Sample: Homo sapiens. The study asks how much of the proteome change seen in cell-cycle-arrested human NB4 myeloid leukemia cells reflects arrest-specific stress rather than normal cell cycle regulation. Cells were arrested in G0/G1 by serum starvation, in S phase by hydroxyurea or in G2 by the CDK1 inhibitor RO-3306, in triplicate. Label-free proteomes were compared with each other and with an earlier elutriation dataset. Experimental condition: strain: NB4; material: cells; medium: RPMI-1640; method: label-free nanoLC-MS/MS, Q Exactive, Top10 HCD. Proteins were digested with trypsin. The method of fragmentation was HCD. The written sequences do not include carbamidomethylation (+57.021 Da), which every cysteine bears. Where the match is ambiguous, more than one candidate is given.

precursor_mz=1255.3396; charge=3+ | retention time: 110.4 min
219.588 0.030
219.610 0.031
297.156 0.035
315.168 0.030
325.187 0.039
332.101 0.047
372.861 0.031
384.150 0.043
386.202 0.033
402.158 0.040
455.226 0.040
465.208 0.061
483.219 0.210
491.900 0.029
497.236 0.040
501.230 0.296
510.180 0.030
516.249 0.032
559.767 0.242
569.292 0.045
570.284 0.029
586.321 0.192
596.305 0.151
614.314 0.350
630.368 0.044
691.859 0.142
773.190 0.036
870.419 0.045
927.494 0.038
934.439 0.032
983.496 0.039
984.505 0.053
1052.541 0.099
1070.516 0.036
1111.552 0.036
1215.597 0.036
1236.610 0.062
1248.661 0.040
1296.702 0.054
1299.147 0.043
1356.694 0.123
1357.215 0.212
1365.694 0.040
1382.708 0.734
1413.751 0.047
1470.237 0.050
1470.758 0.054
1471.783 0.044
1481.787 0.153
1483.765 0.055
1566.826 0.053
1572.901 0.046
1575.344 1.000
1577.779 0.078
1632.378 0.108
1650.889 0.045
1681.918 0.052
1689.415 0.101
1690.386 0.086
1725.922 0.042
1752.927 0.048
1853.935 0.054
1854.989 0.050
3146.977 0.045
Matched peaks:
ion	m/z
y5	630.368
y12	1382.708
y12^2	691.859
y13	1481.787
y15	1681.918
y16	1752.927
y17^2	927.494
y23^2	1248.661
y25^2	1356.694
y29^2	1575.344
y31^2	1689.415
b4	315.168
b5	386.202
b6	501.230
b7	614.314
y12-NH3	1365.694
y29-NH3^2	1566.826
b4-H2O	297.156
b6-H2O	483.219
b7-H2O	596.305
a7	586.321
internal PIN	325.187
Call: VGSAADIPINISETDLSLLTATVVPPSGREEPCLLK as its M+1 isotope, very likely, 90%
PTMs: only the fixed ones; Chemical formula: C164H276N42O56S; Calculated monoisotopic mass: 3761.9761 Da; Intensity explained: 62%; Protein: Filamin-A (FLNA, P21333); Order taken from the database: V1-A4, P8-I11, S12-E13, T14-L19, T22-V23, P25-E31, P32-K36